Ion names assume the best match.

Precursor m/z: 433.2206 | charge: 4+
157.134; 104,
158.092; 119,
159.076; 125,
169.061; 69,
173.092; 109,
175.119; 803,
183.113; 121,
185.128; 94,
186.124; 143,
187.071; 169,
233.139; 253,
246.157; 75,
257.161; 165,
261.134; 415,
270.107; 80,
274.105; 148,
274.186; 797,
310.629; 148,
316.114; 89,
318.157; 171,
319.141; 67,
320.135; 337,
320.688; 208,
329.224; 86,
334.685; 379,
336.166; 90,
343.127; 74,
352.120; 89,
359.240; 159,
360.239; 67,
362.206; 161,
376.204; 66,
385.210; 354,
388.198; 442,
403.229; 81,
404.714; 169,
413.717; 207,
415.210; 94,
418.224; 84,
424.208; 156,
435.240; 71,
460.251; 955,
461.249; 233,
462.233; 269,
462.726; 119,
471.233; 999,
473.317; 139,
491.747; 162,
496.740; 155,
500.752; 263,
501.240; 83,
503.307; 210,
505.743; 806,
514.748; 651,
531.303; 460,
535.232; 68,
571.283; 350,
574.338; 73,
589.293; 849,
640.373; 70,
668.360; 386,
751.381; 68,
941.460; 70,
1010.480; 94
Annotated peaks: y1 175.119 | y2 274.186 | y3 403.229 | y4 460.251 | y5 589.293 | b3 418.224 | b4 531.303 | b5 668.360 | b5^2 334.685 | b6^2 385.210 | b7^2 413.717 | b8 941.460 | b8^2 471.233 | b9^2 514.748 | b10^2 571.283 | b11^3 424.208 | y1-17 158.092 | y2-17 257.161 | b6-18^2 376.204 | b7-18^2 404.714 | b9-18 1010.480 | b9-18^2 505.743 | a4 503.307 | internal TG 159.076 | internal EG-18 169.061 | internal EG 187.071 | internal TGD 274.105 | internal EGE 316.114
Plausible peptides:
- RFNLHTGDSIEGEVR [secure]
Molecular formula: C73H116N24O25
Mass error: -0.6 ppm
Bond coverage: 12 of 14
Neutral mass: 1728.853 Da

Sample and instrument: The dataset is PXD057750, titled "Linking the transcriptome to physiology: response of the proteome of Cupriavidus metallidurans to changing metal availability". Sampled organism(s): Cupriavidus metallidurans CH34. Experimental condition: medium: Tris-buffered mineral salt medium with sodium gluconate. The digesting enzyme was trypsin. Setup: Orbitrap Exploris 480, HCD.